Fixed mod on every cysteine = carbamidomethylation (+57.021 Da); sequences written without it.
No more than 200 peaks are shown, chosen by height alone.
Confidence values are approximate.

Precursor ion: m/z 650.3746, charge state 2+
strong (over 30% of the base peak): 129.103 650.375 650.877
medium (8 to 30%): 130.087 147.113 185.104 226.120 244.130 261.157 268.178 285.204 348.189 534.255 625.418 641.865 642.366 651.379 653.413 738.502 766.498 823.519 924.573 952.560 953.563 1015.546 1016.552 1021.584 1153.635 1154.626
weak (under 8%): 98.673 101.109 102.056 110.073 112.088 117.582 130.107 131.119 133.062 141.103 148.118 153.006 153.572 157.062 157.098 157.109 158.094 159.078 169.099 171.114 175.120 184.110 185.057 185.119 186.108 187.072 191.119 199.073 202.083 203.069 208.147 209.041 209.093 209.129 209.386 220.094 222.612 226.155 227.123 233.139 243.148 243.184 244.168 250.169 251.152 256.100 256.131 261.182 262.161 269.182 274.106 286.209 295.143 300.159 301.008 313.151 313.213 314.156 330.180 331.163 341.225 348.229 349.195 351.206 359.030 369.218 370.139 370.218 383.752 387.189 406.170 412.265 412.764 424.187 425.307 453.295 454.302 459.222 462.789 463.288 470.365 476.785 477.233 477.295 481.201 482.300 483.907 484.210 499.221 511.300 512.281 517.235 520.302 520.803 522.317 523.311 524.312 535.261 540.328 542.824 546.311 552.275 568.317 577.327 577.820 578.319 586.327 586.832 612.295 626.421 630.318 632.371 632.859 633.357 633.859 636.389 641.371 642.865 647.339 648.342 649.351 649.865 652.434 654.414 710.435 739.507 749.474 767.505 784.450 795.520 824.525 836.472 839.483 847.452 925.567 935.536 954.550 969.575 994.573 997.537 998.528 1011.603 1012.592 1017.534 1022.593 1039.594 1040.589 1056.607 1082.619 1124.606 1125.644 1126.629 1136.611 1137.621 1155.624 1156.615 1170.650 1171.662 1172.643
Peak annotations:
y1	147.113
y2	261.157
y3	348.189
y4	477.233
y5	534.255
y6	647.339
y8	847.452
y10	1015.546
y11^2+	586.327
b2	285.204
b4	453.295
b5	540.328
b6	653.413
b7	766.498
b7^2+	383.752
b8	823.519
b8^2+	412.265
b9	952.560
b9^2+	476.785
b10	1039.594
b10^2+	520.302
b11	1153.635
b11^2+	577.327
y1-H2O	129.103
y1-NH3	130.087
y2-H2O	243.148
y2-NH3	244.130
y3-H2O	330.180
y3-NH3	331.163
y4-H2O	459.222
y6-NH3	630.318
y10-H2O	997.537
y10-NH3	998.528
y11-NH3	1154.626
y11-NH3^2+	577.820
b2-NH3	268.178
b5-H2O	522.317
b6-NH3	636.389
b7-NH3	749.474
b9-NH3	935.536
b10-H2O	1021.584
b10-H2O^2+	511.300
b11-NH3	1136.611
b11-H2O^2+	568.317
a1	101.109
a6	625.418
a7	738.502
a8	795.520
a9	924.573
a10	1011.603
a11	1125.644
parent-H2O^2+	641.371
parent-NH3^2+	641.865
parent^2+	650.375
internal PA-CO	141.103
internal AS	159.078
internal PA	169.099
internal LG	171.114
internal GE	187.072
internal SN	202.083
internal PAS	256.131
internal GES	274.106
internal LGE	300.159
internal PASI	369.218
internal LGES	387.189
internal PASIL	482.300
imm(E)	102.056
imm(R-NH3)	112.088
y1-H2O isotope	130.107
y1 isotope	148.118
y2 isotope	262.161
b2-NH3 isotope	269.182
b2 isotope	286.209
y3 isotope	349.195
internal PASI isotope	370.218
b8^2+ isotope	412.764
b10^2+ isotope	520.803
y5 isotope	535.261
y11-NH3^2+ isotope	578.319
y11^2+ isotope	586.832
a6 isotope	626.421
parent-NH3^2+ isotope	642.366
parent-NH3^2+ 2nd isotope	642.865
y6 isotope	648.342
parent^2+ isotope	650.877
parent^2+ 2nd isotope	651.379
b6 isotope	654.414
a7 isotope	739.507
b7 isotope	767.505
b8 isotope	824.525
b9 isotope	953.563
y10 isotope	1016.552
b10-H2O isotope	1022.593
b10 isotope	1040.589
b11-NH3 isotope	1137.621
y11-NH3 isotope	1155.624
Suggested sequence: KRPASILGESNK
Confidence: 99%
Modifications: none
Elemental formula: C55H98N18O18
Theoretical neutral mass: 1298.7306 Da
Matched intensity: 81%
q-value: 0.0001
Taxon: Kuenenia stuttgartiensis
Precursor neutral mass: 1298.735 Da
Order not fixed by the main ion series: P3-A4

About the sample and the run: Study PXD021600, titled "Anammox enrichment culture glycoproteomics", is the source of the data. The study covers Candidatus Kuenenia stuttgartensis and Candidatus Brocadia sapporoensis. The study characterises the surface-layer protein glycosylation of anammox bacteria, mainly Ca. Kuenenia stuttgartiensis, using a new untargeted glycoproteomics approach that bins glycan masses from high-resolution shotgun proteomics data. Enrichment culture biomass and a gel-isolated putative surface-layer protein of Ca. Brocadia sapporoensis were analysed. Sample conditions: material: enrichment culture biomass. The peptides come from proteins digested with trypsin. The instrument in this experiment was Q Exactive; ions were fragmented by HCD.